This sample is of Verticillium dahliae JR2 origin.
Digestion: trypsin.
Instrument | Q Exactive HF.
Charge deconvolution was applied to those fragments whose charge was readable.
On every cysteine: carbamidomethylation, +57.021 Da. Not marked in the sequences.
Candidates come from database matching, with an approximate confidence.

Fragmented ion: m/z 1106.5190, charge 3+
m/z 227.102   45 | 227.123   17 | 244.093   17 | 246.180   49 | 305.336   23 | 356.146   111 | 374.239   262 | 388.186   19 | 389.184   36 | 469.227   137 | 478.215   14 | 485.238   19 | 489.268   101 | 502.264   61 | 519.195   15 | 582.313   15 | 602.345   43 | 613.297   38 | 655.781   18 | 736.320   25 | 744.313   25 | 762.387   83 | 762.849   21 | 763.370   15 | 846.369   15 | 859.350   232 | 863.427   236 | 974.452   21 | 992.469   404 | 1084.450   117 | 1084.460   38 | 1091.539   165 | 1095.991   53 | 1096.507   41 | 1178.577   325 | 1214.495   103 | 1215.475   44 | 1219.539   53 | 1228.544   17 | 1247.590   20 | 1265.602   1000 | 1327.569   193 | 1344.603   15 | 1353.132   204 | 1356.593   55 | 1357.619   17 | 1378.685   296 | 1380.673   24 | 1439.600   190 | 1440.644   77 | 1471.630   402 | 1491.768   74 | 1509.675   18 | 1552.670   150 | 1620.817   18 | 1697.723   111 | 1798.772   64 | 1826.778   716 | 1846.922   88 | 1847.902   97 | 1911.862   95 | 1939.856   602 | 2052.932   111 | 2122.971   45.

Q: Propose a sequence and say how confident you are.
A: (pyro)-QLYPQPGWHEHDPEELISSVETCIDGAVK - 99%

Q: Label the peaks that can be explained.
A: y2 246.18; y4 374.24; y5 489.27; y6 602.35; y7 762.39; y8 863.43; y9 992.47; y10 1091.54; y11 1178.58; y12 1265.60; y13 1378.69; y14 1491.77; y15 1620.82; y17 1846.92; y24(2+) 1353.13; b3 388.19; b4 485.24; b5 613.30; b10 1219.54; b11 1356.59; b12 1471.63; b12(2+) 736.32; b14 1697.72; b15 1826.78; b16 1939.86; b17 2052.93; y9-H2O 974.45; y12-H2O 1247.59; y24-NH3(2+) 1344.60; b18-NH3 2122.97; a15 1798.77; a16 1911.86; internal PE 227.10; internal DGA 244.09; internal PEE 356.15; internal YPQ 389.18; internal PEEL 469.23; internal PGWH 478.22; internal LYPQ 502.26; internal HEHD 519.20; internal PEELI 582.31

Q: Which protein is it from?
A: glycerol kinase (BJF96_g3892, A0A2J8C735), residues 39 to 67.

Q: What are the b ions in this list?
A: b3, b4, b5, b10, b11, b12, b14, b15, b16 and b17.